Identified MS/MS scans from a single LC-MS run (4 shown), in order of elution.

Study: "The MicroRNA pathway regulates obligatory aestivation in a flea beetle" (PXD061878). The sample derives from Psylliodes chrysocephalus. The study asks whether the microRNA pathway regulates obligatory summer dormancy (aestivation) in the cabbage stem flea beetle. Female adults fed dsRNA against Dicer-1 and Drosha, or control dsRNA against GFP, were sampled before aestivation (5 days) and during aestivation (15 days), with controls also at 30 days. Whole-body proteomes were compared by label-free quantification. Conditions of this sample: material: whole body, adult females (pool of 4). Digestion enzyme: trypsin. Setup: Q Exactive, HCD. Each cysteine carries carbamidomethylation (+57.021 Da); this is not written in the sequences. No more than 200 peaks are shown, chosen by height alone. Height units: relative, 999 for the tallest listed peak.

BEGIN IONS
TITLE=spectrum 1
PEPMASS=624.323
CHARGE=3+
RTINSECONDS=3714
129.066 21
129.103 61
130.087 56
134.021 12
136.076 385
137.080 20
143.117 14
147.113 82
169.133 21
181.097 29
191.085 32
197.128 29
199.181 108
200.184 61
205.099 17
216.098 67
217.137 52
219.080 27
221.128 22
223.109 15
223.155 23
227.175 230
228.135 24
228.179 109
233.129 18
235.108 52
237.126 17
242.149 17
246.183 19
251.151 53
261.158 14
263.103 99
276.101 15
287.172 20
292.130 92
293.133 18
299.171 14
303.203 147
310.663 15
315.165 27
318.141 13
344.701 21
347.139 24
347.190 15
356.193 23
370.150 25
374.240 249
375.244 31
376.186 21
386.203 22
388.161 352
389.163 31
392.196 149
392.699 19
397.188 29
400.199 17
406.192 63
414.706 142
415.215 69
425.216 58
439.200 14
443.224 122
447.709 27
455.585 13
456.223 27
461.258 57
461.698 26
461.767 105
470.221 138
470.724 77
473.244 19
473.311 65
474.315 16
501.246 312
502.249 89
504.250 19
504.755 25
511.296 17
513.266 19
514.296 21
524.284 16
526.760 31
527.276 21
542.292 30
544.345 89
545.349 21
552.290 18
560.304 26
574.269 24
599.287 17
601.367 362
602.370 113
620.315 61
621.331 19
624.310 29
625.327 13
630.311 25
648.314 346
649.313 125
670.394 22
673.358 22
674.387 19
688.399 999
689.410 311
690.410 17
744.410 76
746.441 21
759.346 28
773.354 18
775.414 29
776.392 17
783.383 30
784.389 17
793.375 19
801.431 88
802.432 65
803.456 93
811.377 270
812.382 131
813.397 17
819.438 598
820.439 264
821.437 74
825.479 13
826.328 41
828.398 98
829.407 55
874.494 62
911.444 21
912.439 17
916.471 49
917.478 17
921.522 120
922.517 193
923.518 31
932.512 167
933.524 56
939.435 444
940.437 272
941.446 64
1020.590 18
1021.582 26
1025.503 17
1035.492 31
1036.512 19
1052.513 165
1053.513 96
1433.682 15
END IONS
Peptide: SYHIFYQIMSGAVAGVK
P(correct): 99%
Theoretical neutral mass: 1869.9447 Da | Source protein: Myosin heavy chain, muscle (PSYICH_LOCUS1747, A0A9P0CBR1)
Annotation: 147.113 (y1), 246.183 (y2), 303.203 (y3), 374.240 (y4), 473.311 (y5), 544.345 (y6), 601.367 (y7), 688.399 (y8), 344.701 (y8 2+), 819.438 (y9), 388.161 (b3), 501.246 (b4), 648.314 (b5), 811.377 (b6), 406.192 (b6 2+), 939.435 (b7), 470.221 (b7 2+), 1052.513 (b8), 526.760 (b8 2+), 813.397 (b15 2+), 129.103 (y1-H2O), 130.087 (y1-NH3), 670.394 (y8-H2O), 801.431 (y9-H2O), 370.150 (b3-H2O), 397.188 (b6-H2O 2+), 1035.492 (b8-NH3), 223.109 (a2), 620.315 (a5), 783.383 (a6), 911.444 (a7), 129.066 (internal GA), 191.085 (internal MS-CO), 216.098 (internal SGA), 219.080 (internal MS), 223.155 (internal HI-CO), 228.135 (internal GAV), 242.149 (internal QI), 251.151 (internal HI), 261.158 (internal IF), 276.101 (internal MSG), 292.130 (internal YQ), 299.171 (internal GAVA), 315.165 (internal SGAV), 347.139 (internal MSGA), 439.200 (internal FYQ), 136.076 (Y immonium), 137.080 (Y immonium 13C), 293.133 (internal YQ 13C), 375.244 (y4 13C), 389.163 (b3 13C), 470.724 (b7 2+ 13C), 474.315 (y5 13C), 502.249 (b4 13C), 545.349 (y6 13C), 602.370 (y7 13C), 649.313 (b5 13C), 784.389 (a6 13C), 802.432 (y9-H2O 13C), 812.382 (b6 13C), 820.439 (y9 13C), 821.437 (y9 13C2), 940.437 (b7 13C), 941.446 (b7 13C2), 1053.513 (b8 13C)

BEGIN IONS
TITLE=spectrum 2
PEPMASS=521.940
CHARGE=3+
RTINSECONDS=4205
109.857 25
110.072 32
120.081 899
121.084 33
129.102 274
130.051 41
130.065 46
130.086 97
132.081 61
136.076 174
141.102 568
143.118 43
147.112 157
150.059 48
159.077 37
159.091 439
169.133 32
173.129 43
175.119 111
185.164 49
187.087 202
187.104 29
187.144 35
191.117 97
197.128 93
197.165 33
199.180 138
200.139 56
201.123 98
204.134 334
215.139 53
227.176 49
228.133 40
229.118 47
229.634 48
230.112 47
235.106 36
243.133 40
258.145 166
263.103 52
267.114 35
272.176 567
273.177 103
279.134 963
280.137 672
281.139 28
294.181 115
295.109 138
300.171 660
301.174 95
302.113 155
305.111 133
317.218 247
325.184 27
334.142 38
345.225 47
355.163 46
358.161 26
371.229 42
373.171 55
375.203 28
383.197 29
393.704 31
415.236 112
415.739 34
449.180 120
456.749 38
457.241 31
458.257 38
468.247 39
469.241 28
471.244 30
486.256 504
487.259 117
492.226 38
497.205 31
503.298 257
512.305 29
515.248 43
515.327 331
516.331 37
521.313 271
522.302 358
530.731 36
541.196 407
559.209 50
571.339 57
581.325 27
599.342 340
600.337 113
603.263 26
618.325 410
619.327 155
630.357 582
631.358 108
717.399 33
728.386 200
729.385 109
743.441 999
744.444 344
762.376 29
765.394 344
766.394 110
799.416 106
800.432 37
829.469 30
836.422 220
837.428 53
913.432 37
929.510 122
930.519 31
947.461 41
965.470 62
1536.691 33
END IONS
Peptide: KEDILEAFDWIGK
P(correct): 99%
Theoretical neutral mass: 1562.7981 Da | Source protein: Farnesol dehydrogenase (PSYICH_LOCUS12288, A0A9P0D4U3)
Annotation: 147.112 (y1), 204.134 (y2), 317.218 (y3), 503.298 (y4), 618.325 (y5), 765.394 (y6), 383.197 (y6 2+), 836.422 (y7), 965.470 (y8), 258.145 (b2), 373.171 (b3), 187.087 (b3 2+), 486.256 (b4), 599.342 (b5), 300.171 (b5 2+), 728.386 (b6), 799.416 (b7), 129.102 (y1-H2O), 130.086 (y1-NH3), 187.104 (y2-NH3), 947.461 (y8-H2O), 355.163 (b3-H2O), 468.247 (b4-H2O), 581.325 (b5-H2O), 458.257 (a4), 199.180 (internal IL-CO), 201.123 (internal DI-CO), 215.139 (internal LE-CO), 227.176 (internal IL), 229.118 (internal DI), 235.106 (internal FD-CO), 243.133 (internal LE), 263.103 (internal FD), 302.113 (internal DW), 334.142 (internal AFD), 358.161 (internal EDI), 449.180 (internal FDW), 471.244 (internal EDIL), 120.081 (F immonium), 159.091 (W immonium), 121.084 (F immonium 13C), 487.259 (b4 13C), 619.327 (y5 13C), 729.385 (b6 13C), 766.394 (y6 13C), 837.428 (y7 13C)

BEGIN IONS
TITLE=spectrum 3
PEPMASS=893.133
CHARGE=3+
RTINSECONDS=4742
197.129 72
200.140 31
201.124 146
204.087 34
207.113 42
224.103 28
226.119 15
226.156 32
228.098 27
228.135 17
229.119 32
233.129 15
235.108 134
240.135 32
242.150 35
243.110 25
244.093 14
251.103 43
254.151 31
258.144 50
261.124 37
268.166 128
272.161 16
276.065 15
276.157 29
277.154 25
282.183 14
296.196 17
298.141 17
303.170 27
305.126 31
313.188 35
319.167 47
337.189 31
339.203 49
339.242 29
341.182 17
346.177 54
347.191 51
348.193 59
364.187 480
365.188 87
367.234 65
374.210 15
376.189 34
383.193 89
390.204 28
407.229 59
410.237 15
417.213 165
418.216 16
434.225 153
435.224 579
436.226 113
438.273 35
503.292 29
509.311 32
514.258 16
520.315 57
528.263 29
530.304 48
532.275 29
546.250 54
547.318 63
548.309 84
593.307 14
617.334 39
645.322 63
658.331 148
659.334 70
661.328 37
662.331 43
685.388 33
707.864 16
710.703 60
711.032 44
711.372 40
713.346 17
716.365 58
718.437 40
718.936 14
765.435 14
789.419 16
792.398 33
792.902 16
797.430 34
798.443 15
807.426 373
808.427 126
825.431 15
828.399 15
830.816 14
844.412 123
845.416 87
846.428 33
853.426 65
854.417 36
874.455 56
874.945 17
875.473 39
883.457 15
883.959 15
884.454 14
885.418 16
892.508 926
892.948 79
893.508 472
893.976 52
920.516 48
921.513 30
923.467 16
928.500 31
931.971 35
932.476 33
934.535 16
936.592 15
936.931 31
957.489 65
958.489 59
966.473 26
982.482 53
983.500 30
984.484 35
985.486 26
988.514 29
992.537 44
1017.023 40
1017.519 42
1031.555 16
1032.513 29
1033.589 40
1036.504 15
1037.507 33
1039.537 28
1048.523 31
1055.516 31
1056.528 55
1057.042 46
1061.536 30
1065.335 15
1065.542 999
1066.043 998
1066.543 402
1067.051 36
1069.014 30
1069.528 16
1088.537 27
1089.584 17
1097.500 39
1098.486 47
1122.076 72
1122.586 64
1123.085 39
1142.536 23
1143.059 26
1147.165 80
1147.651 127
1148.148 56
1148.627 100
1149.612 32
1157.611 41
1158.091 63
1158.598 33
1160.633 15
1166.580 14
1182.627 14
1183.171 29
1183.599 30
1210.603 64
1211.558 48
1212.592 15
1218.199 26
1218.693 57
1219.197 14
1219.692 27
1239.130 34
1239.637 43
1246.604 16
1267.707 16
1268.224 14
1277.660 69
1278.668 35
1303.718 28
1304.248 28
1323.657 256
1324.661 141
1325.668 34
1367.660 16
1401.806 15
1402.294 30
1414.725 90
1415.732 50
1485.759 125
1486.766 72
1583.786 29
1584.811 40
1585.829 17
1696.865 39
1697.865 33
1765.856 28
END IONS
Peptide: SLYAIPGLDYVAHEDIIPYISAEK
P(correct): 99%
Theoretical neutral mass: 2676.3687 Da | Source protein: ApaG domain-containing protein (PSYICH_LOCUS12739, A0A9P0GDQ0)
Annotation: 276.157 (y2), 347.191 (y3), 434.225 (y4), 547.318 (y5), 807.426 (y7), 920.516 (y8), 1033.589 (y9), 1148.627 (y10), 1277.660 (y11), 1414.725 (y12), 707.864 (y12 2+), 1485.759 (y13), 1584.811 (y14), 874.455 (y15 2+), 931.971 (y16 2+), 988.514 (y17 2+), 1017.023 (y18 2+), 1065.542 (y19 2+), 1122.076 (y20 2+), 1157.611 (y21 2+), 1239.130 (y22 2+), 201.124 (b2), 364.187 (b3), 435.224 (b4), 548.309 (b5), 258.144 (y2-H2O), 789.419 (y7-H2O), 923.467 (y16-NH3 2+), 1056.528 (y19-H2O 2+), 346.177 (b3-H2O), 417.213 (b4-H2O), 530.304 (b5-H2O), 407.229 (a4), 520.315 (a5), 207.113 (internal YA-CO), 229.119 (internal LD), 233.129 (internal PY-CO), 235.108 (internal YA), 254.151 (internal ISA-H2O), 261.124 (internal PY), 268.166 (internal IPG), 272.161 (internal ISA), 277.154 (internal LY), 282.183 (internal AIP), 339.203 (internal AIPG), 348.193 (internal LYA), 374.210 (internal IPY), 383.193 (internal PGLD), 532.275 (internal PYISA), 645.322 (internal PGLDYV), 365.188 (b3 13C), 418.216 (b4-H2O 13C), 436.226 (b4 13C), 808.427 (y7 13C), 921.513 (y8 13C), 932.476 (y16 2+ 13C), 1017.519 (y18 2+ 13C), 1066.043 (y19 2+ 13C), 1066.543 (y19 2+ 13C2), 1067.051 (y19 2+ 13C3), 1122.586 (y20 2+ 13C), 1123.085 (y20 2+ 13C2), 1239.637 (y22 2+ 13C), 1278.668 (y11 13C), 1415.732 (y12 13C), 1486.766 (y13 13C)

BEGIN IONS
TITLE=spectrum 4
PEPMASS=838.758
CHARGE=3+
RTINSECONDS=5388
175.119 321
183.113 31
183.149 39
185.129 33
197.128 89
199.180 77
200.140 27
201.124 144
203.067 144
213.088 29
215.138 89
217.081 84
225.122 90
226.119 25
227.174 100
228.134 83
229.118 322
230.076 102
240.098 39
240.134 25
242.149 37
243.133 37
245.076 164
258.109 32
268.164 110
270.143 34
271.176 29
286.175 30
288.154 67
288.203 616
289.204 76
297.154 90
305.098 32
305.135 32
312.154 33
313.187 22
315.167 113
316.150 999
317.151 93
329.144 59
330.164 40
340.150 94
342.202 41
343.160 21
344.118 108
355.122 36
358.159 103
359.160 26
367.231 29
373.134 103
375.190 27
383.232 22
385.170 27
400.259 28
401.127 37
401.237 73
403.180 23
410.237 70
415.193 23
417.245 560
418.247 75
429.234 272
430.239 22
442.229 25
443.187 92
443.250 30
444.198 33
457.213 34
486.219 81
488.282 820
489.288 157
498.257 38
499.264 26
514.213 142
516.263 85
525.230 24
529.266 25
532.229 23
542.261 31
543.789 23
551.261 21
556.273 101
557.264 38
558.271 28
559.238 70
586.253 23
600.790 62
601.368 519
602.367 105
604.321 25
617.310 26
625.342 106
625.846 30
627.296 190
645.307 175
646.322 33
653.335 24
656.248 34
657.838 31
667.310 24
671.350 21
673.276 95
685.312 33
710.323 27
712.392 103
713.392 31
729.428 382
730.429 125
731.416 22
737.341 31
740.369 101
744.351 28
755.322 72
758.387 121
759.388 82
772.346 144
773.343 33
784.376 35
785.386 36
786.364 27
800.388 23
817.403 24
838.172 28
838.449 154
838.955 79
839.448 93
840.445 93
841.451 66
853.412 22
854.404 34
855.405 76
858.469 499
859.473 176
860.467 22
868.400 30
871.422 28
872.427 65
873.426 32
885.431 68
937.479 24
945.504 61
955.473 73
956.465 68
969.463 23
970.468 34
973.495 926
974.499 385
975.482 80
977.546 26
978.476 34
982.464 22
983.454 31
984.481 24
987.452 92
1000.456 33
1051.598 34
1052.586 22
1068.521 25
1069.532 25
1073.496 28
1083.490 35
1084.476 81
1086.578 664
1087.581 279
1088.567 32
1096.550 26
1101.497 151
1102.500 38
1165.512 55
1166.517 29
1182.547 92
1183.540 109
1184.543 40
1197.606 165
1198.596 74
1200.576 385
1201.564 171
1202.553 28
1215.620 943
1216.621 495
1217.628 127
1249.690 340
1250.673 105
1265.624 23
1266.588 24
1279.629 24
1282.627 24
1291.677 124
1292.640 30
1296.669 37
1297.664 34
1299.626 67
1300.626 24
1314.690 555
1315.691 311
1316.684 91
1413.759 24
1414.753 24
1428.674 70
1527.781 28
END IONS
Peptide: SDLLSELNDNVVELDEQLAELR
P(correct): 99%
Theoretical neutral mass: 2513.2497 Da | Source protein: Uncharacterized protein (PSYICH_LOCUS1937, A0A9P0CLC3)
Annotation: 175.119 (y1), 288.203 (y2), 417.245 (y3), 488.282 (y4), 601.368 (y5), 729.428 (y6), 858.469 (y7), 973.495 (y8), 1086.578 (y9), 543.789 (y9 2+), 1215.620 (y10), 1314.690 (y11), 657.838 (y11 2+), 1413.759 (y12), 1527.781 (y13), 203.067 (b2), 316.150 (b3), 429.234 (b4), 516.263 (b5), 645.307 (b6), 758.387 (b7), 872.427 (b8), 987.452 (b9), 1101.497 (b10), 1200.576 (b11), 1299.626 (b12), 1428.674 (b13), 271.176 (y2-NH3), 712.392 (y6-NH3), 840.445 (y7-H2O), 955.473 (y8-H2O), 956.465 (y8-NH3), 1197.606 (y10-H2O), 1296.669 (y11-H2O), 498.257 (b5-H2O), 627.296 (b6-H2O), 855.405 (b8-NH3), 969.463 (b9-H2O), 1083.490 (b10-H2O), 1084.476 (b10-NH3), 1182.547 (b11-H2O), 1183.540 (b11-NH3), 1282.627 (b12-NH3), 288.154 (a3), 401.237 (a4), 617.310 (a6), 183.113 (internal LS-H2O), 185.129 (internal LA), 199.180 (internal LL-CO), 200.140 (internal LN-CO), 201.124 (internal LS), 215.138 (internal EL-CO), 217.081 (internal SE), 225.122 (internal EL-H2O), 227.174 (internal LL), 228.134 (internal LN), 229.118 (internal DL), 230.076 (internal ND), 240.098 (internal EQ-H2O), 242.149 (internal QL), 243.133 (internal EL), 245.076 (internal DE), 258.109 (internal EQ), 312.154 (internal LSE-H2O), 313.187 (internal NVV), 329.144 (internal DNV), 330.164 (internal LSE), 340.150 (internal ELD-H2O), 342.202 (internal DLL), 343.160 (internal LND), 344.118 (internal NDN), 355.122 (internal DEQ-H2O), 358.159 (internal ELD), 373.134 (internal DEQ), 442.229 (internal NVVE), 443.187 (internal NDNV), 443.250 (internal LLSE), 486.219 (internal LDEQ), 289.204 (y2 13C), 317.151 (b3 13C), 359.160 (internal ELD 13C), 418.247 (y3 13C), 430.239 (b4 13C), 489.288 (y4 13C), 499.264 (b5-H2O 13C), 602.367 (y5 13C), 713.392 (y6-NH3 13C), 730.429 (y6 13C), 759.388 (b7 13C), 841.451 (y7-H2O 13C), 859.473 (y7 13C), 873.426 (b8 13C), 974.499 (y8 13C), 1087.581 (y9 13C), 1102.500 (b10 13C), 1184.543 (b11-NH3 13C), 1216.621 (y10 13C), 1217.628 (y10 13C2), 1297.664 (y11-H2O 13C), 1300.626 (b12 13C), 1315.691 (y11 13C), 1316.684 (y11 13C2), 1414.753 (y12 13C)